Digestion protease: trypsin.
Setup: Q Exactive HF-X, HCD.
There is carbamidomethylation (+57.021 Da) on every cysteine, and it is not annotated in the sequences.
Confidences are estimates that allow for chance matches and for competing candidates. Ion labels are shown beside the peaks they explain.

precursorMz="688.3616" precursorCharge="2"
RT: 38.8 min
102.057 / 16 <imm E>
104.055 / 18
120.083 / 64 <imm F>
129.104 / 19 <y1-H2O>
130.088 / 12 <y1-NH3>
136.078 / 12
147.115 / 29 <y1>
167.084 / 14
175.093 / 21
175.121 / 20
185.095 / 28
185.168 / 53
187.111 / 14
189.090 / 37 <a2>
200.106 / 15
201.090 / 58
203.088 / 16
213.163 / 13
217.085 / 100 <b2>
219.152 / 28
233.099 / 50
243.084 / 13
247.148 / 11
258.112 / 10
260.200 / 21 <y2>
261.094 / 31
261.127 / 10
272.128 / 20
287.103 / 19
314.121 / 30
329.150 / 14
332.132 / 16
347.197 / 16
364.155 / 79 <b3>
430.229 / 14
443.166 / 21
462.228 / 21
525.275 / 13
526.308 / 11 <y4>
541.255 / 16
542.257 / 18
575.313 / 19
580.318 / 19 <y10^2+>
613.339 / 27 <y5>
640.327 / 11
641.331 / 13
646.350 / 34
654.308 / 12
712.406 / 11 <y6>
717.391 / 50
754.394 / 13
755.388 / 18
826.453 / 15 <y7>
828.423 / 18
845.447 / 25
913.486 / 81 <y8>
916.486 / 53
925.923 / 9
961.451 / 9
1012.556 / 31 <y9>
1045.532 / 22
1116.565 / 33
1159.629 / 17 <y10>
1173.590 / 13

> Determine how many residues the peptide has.
A total of 12 residues.

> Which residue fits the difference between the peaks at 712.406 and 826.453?
Gap 114.047: asparagine (N), residue mass 114.043.

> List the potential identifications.
SEFVSNVSHELK
Confidence in the match: good
Likely interfering peptide: EMAEAQAALDAEK, charge 2, m/z 688.83; its peaks: b2 261.09, b3 332.13, y3 347.20, y4 462.23, y5 575.31, y6 646.35, y7 717.39, y8 845.45, y9 916.49, y10 1045.53, y11 1116.57